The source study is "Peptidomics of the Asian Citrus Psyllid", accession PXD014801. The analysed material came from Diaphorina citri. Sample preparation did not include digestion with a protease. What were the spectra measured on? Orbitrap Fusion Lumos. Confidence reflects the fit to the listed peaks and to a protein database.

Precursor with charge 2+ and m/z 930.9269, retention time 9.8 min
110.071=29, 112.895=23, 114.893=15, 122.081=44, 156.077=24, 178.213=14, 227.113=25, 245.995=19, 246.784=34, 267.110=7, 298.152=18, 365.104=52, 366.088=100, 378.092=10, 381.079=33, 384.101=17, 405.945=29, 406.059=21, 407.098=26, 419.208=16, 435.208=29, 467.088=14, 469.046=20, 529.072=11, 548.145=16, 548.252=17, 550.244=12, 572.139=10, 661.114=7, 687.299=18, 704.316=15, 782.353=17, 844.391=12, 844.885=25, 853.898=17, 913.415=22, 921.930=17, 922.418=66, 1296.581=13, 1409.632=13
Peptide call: QAVHEATGHKDHDHAAH (very likely, 90%)
PTMs: none | Chemical formula: C77H113N29O26 | Theoretical neutral mass: 1859.8412 Da | Precursor error: -1.0 ppm | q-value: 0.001
Fragment annotation:
- p-NH3++, 922.418
- immonium H, 110.071
- y4, 435.208
- b16-NH3++, 844.885
- y2, 227.113
- y1, 156.077
- b9-H2O, 913.415
- y6, 687.299
- y3, 298.152
- p-H2O++, 921.930
- b14++, 782.353
- b5-NH3, 548.252
- b4-NH3, 419.208
- y13-H2O++, 704.316
- y12, 1296.581
- b13-NH3, 1409.632
- y5, 550.244
- b16-H2O++, 844.391
- internal HE, 267.110